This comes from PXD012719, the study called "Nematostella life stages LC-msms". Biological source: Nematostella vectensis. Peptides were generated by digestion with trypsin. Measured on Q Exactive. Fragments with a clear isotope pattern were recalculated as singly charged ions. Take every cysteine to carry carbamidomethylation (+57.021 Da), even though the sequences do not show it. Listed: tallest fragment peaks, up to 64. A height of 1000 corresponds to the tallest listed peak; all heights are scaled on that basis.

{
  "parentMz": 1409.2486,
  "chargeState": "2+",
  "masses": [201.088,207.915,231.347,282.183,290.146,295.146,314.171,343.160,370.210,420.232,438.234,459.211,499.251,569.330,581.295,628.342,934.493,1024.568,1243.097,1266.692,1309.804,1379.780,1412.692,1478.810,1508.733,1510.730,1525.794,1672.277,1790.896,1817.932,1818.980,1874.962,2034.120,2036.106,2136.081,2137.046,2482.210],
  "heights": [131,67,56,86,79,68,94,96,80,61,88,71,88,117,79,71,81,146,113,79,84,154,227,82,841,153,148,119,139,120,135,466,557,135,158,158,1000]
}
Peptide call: EAILNGADPDTIEVLEITATQLSYLK
Confidence: tentative
Peak identities: 201.088 [b2] | 314.171 [b3] | 581.295 [b6-NH3] | 1024.568 [y9] | 1266.692 [y11] | 1379.780 [y12] | 2034.120 [y18]